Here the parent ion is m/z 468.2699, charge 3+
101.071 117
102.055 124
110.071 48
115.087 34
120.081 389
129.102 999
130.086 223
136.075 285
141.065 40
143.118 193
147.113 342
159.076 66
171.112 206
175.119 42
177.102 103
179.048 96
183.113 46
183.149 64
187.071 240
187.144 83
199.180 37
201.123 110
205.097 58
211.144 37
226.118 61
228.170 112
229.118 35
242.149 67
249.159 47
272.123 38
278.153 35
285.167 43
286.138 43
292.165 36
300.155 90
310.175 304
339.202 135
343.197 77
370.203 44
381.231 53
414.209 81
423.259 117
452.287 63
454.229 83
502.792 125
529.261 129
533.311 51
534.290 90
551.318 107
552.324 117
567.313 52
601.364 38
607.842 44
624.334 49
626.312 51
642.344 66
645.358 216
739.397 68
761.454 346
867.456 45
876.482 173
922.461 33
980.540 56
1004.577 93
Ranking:
* LGEVKDPLQLYK (secure)
Monoisotopic mass: 1401.7868 Da
Share of listed intensity explained: 78%
Bond coverage: 11 of 11
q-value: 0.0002
Organism: Coprothermobacter proteolyticus
Precursor neutral mass: 1401.788 Da
Residues whose order the peaks leave open: none
Identified fragments: y1-H2O = 129.102, y6 = 761.454, y1 = 147.113, y2 = 310.175, immonium Y = 136.075, internal-GE = 187.071, y1-NH3 = 130.086, y11++ = 645.358, b2 = 171.112, a2 = 143.118, y7 = 876.482, internal-PLQ = 339.202, y8++ = 502.792, immonium E = 102.055, immonium Q = 101.071, y9++ = 552.324, y3 = 423.259, internal-VK = 228.170, internal-EV-CO = 201.123, y4 = 551.318, y8 = 1004.577, y4-NH3 = 534.290, b3 = 300.155, internal-DPLQ = 454.229, internal-VKD = 343.197, b7 = 739.397, internal-LQ = 242.149, b6 = 642.344, internal-GE-CO = 159.076, internal-PL-CO = 183.149, internal-PLQL = 452.287, b9 = 980.540, y6++ = 381.231, y4-H2O = 533.311, b6-H2O = 624.334, b7++ = 370.203, y10-H2O++ = 607.842, internal-GEV = 286.138, internal-PL = 211.144, y2-H2O = 292.165, internal-EV = 229.118

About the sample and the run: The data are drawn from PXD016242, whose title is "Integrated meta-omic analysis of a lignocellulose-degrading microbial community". Sample details: organism: SEM1b microbial consortium (Ruminiclostridium thermocellum, Coprothermobacter proteolyticus, Methanothermobacter thermautotrophicus and others); material: cells from culture; medium: spruce cellulose medium; time: 13 h. Enzyme: trypsin. Fragment spectra were generated by HCD and measured on Q Exactive.